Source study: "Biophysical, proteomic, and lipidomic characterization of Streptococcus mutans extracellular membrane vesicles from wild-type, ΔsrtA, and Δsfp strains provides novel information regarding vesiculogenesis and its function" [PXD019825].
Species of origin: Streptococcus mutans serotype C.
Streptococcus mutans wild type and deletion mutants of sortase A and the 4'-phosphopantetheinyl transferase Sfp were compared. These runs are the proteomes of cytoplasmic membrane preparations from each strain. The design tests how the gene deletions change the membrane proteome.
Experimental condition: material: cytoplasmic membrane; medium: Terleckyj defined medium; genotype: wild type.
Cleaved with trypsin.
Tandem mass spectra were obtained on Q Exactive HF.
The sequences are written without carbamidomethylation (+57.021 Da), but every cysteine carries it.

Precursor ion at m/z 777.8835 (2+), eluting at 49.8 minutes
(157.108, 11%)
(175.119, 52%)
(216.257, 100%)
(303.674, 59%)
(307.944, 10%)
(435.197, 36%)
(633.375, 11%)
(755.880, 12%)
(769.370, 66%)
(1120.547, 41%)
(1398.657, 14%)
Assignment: RYDEATGETLLMR
Estimated probability: 90%
Modified residues: none
Monoisotopic mass: 1553.7508 Da
Mass error: +1.1 ppm
Matched intensity: 46%
Cleavages seen: 4 of 12
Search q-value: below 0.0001
Protein match: Aspartyl/glutamyl-tRNA(Asn/Gln) amidotransferase subunit B (gatB, Q8DSG6)
Residues: 249-261
Labelled peaks: [(175.12, "y(1)"), (633.38, "y(5)"), (1398.66, "y(12)"), (435.20, "b(3)"), (157.11, "y(1)-H2O"), (769.37, "precursor-NH3++")]